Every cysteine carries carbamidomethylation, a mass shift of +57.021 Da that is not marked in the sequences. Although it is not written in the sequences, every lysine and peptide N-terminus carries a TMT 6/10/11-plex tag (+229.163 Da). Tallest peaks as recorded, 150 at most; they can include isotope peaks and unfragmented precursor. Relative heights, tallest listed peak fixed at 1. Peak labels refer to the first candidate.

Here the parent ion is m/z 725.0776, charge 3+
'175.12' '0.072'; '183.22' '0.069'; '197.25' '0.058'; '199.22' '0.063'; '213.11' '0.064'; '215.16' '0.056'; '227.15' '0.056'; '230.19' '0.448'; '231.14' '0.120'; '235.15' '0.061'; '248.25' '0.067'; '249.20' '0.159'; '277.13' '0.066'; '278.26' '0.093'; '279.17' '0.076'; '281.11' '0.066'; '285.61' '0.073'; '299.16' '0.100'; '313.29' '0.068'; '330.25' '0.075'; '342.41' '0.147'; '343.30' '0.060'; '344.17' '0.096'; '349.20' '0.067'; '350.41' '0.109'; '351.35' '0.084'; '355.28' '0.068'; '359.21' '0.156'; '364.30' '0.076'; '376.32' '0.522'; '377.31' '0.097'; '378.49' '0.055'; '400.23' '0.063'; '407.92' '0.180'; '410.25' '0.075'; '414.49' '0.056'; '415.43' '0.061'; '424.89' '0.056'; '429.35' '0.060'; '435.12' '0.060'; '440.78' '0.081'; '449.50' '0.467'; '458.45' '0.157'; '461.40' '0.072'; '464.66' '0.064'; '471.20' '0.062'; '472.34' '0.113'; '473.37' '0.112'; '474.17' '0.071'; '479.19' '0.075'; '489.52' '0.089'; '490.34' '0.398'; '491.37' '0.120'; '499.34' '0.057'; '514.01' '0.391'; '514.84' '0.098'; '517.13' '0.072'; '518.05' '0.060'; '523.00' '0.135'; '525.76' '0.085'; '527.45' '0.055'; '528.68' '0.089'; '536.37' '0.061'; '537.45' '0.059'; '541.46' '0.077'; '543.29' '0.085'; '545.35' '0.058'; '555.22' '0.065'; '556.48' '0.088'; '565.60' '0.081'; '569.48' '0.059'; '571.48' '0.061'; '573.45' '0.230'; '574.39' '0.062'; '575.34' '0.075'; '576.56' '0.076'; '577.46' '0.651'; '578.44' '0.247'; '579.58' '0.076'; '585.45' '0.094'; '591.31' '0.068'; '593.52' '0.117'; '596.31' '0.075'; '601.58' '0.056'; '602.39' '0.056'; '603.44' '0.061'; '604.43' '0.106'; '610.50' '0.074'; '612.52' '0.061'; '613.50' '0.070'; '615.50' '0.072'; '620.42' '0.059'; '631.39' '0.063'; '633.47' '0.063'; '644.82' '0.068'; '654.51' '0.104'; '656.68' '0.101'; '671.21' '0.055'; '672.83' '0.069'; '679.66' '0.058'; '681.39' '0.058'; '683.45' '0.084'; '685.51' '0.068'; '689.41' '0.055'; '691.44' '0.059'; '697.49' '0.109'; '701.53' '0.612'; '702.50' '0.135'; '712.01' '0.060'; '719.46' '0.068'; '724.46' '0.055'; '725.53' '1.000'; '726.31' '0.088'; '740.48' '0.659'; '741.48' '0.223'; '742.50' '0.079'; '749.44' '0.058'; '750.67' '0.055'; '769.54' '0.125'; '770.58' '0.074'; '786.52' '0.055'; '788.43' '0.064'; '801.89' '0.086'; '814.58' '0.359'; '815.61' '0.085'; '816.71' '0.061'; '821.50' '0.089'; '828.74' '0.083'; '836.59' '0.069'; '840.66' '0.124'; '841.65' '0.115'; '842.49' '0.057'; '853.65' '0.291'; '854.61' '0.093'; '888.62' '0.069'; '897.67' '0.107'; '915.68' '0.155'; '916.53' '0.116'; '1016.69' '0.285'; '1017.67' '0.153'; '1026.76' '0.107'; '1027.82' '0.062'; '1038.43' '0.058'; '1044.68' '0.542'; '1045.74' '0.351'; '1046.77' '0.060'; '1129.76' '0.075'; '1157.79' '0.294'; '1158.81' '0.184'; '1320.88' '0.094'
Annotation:
376.32 → y1
377.31 → y1 M+1
472.34 → b2 or y2-H2O
490.34 → y2
491.37 → y2 M+1
514.01 → b7-H2O^2+
523.00 → b7^2+
565.60 → y7^2+
573.45 → b3
574.39 → b3 M+1
577.46 → y3
578.44 → y3 M+1
683.45 → b4-H2O
701.53 → b4
702.50 → b4 M+1
740.48 → y4
741.48 → y4 M+1
814.58 → b5
815.61 → b5 M+1
836.59 → y5-NH3
853.65 → y5
854.61 → y5 M+1
915.68 → b6
916.53 → b6 M+1
1016.69 → y6
1017.67 → y6 M+1
1044.68 → b7
1045.74 → b7 M+1
1129.76 → y7
1157.79 → b8
1158.81 → b8 M+1
1320.88 → b9
ID: ELTQLTELYLYSNK
Assignment confidence: 99%
Mods: only the fixed ones; Share of listed intensity explained: 42%; Backbone bonds with an ion: 11 of 13; Source protein: Leucine-rich repeat protein SHOC-2 (SHOC2, Q9UQ13); Location: 121-134; Protein's organism: Homo sapiens; Order not shown by the fragments: E1-T3

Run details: The analysed material came from Homo sapiens. The proteins underwent trypsin digestion. The measurements used Orbitrap Fusion as the mass spectrometer and HCD for fragmentation. Low-resolution MS/MS; allow 0.5 m/z on fragment masses.